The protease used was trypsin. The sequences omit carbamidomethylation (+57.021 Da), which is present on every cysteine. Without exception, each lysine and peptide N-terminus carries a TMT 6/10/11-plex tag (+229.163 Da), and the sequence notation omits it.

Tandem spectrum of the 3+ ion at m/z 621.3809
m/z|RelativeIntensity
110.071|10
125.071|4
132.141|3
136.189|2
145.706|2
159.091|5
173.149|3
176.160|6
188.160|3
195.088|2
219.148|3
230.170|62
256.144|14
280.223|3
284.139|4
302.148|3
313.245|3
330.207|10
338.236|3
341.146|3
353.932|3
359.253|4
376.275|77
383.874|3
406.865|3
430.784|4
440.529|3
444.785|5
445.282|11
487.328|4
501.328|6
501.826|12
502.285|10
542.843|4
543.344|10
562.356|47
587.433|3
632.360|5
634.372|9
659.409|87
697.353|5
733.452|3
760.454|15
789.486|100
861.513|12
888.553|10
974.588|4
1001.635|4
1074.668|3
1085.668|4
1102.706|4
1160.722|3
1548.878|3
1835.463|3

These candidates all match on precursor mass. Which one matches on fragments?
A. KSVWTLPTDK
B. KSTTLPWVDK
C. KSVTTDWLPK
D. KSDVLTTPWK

D, KSDVLTTPWK.

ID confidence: 0.99
Assignments:
159.09  immonium W
230.17  cleaved tag
256.14  internal PW-CO
284.14  internal PW
330.21  y(3)²⁺
359.25  y(1)-NH3
376.28  y(1)
444.79  b(4)²⁺
501.33  b(5)²⁺
542.84  b(6)-H2O²⁺
543.34  b(6)-NH3²⁺
562.36  y(2)
587.43  b(1)
659.41  y(3)
760.45  y(4)
789.49  b(3)
861.51  y(5)
888.55  b(4)
974.59  y(6)
1001.64  b(5)
1085.67  b(6)-NH3
1102.71  b(6)